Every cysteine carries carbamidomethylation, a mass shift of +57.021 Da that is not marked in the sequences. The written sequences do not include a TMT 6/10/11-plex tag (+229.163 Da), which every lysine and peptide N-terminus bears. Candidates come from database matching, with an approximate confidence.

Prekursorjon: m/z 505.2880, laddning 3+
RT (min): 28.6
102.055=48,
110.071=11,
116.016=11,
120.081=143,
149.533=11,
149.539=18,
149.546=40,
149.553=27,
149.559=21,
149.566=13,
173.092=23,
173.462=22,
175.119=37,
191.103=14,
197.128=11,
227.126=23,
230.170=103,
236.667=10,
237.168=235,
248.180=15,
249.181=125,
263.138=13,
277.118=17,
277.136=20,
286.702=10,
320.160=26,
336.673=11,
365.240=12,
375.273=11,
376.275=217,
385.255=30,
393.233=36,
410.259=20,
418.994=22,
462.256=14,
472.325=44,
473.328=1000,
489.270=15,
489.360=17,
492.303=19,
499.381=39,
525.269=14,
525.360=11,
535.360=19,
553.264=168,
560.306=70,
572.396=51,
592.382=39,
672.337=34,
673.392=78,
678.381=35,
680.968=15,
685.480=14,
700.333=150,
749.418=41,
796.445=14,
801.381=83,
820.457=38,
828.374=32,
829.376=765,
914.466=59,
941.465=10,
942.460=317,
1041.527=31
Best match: YCFEIVPK (0.99)
Mods: only the fixed ones
Chemical formula: C66[13C]8H114N12[15N]2O17S
Theoretical neutral mass: 1512.8416 Da
Precursor error: +0.4 ppm
Intensity explained: 76%
Bonds covered: 7 of 7
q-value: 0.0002
Species: Homo sapiens
Observed mass: 1512.842 Da
Order not fixed by the main ion series: none
Fragment matches: E immonium at 102.06; F immonium at 120.08; int(VP) at 197.13; whole tag at 230.17; y2++ at 237.17; int(FE) at 277.12; y3++ at 286.70; a1+ at 365.24; y1+ at 376.28; b1+ at 393.23; y2+ at 473.33; int(FEIV) at 489.27; a2+ at 525.27; b2+ at 553.26; y3+ at 572.40; a3+ at 672.34; y4+ at 685.48; b3+ at 700.33; a4+ at 801.38; b4+ at 829.38; a5+ at 914.47; b5+ at 942.46; b6+ at 1041.53

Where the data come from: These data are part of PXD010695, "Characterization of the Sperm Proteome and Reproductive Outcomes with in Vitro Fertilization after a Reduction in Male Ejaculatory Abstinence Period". The sample comes from Homo sapiens. Conditions of this sample: material: sperm from semen; clinical group: normal. Proteins were digested with trypsin. Measured on Orbitrap Fusion (HCD).